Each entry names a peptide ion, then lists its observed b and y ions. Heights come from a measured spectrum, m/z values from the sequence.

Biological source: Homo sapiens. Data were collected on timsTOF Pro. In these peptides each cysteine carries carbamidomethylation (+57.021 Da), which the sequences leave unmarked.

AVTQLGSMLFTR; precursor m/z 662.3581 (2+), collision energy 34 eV
272.1605 (83) b3
400.2191 (57) b4
423.2350 (63) y3
536.3191 (54) y4
570.3246 (96) b6
667.3596 (64) y5
754.3916 (58) y6
811.4131 (100) y7
924.4971 (97) y8
1052.5558 (62) y9
1153.6034 (53) y10

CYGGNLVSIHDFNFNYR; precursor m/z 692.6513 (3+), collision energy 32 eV
324.1013 (15) b2
381.1227 (23) b3
438.1442 (39) b4
452.2252 (21) y3
551.2609 (27) b10 2+
552.1871 (25) b5
556.7490 (29) y8 2+
599.2936 (16) y4
608.7744 (21) b11 2+
613.2911 (22) y9 2+
656.8071 (52) y10 2+
665.2712 (14) b6
706.3413 (29) y11 2+
713.3365 (24) y5
739.3301 (14) b13 2+
762.8834 (25) y12 2+
764.3396 (14) b7
819.9048 (30) y13 2+
848.4155 (32) y14 2+
851.3716 (22) b8
860.4050 (57) y6
876.9263 (100) y15 2+
958.4579 (32) y16 2+
964.4557 (12) b9
975.4319 (46) y7
1112.4908 (25) y8
1225.5748 (12) y9
1312.6069 (20) y10
1411.6753 (2) y11

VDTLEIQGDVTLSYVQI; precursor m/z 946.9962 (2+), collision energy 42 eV
429.2344 (100) b4
522.2922 (58) y4
558.2770 (46) b5
609.3243 (46) y5
671.3610 (68) b6
799.4196 (54) b7
823.4560 (100) y7
856.4411 (88) b8
922.5244 (96) y8
971.4680 (56) b9
1037.5514 (8) y9
1070.5364 (83) b10
1094.5729 (73) y10
1222.6313 (13) y11
1335.7155 (56) y12
1633.8319 (8) b15

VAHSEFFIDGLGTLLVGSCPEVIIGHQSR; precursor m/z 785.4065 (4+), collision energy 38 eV
262.1510 (39) y2
264.1379 (44) y4 2+
524.2463 (20) b5
568.3146 (100) y10 2+
584.2899 (31) y5
671.3148 (41) b6
697.3740 (48) y6
720.3566 (73) y13 2+
744.3801 (16) b14 2+
769.8908 (53) y14 2+
810.4581 (26) y7
818.3832 (30) b7
826.4329 (54) y15 2+
909.5265 (12) y8
931.4672 (29) b8
1038.5691 (37) y9
1046.4941 (23) b9
1103.5156 (31) b10
1135.6218 (22) y10
1216.5997 (16) b11
1234.6520 (20) y23 2+
1273.6212 (27) b12
1295.6525 (30) y11
1439.7059 (13) y13
1487.7529 (11) b14

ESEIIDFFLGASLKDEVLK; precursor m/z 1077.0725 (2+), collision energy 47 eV
346.1245 (100) b3
359.2653 (33) y3
459.2086 (49) b4
488.3079 (71) y4
572.2926 (35) b5
687.3196 (27) b6
834.3880 (50) b7
844.5139 (29) y7
981.4564 (44) b8
1059.6045 (75) y10
1094.5404 (78) b9
1172.6885 (38) y11
1466.8253 (38) y13
1581.8523 (33) y14
1694.9364 (32) y15

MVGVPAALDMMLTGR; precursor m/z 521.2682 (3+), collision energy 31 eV
288.1376 (100) b3
446.2722 (48) y4
484.2588 (73) b5
577.3126 (63) y5
708.3531 (70) y6
823.3801 (98) y7
936.4641 (93) y8

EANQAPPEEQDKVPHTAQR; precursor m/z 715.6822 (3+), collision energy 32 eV
315.1299 (58) b3
355.1906 (71) y6 2+
514.2256 (46) b5
709.3740 (100) y6
808.4424 (47) y7
816.4105 (67) y14 2+
851.9290 (83) y15 2+
936.5374 (52) y8
972.9797 (77) y17 2+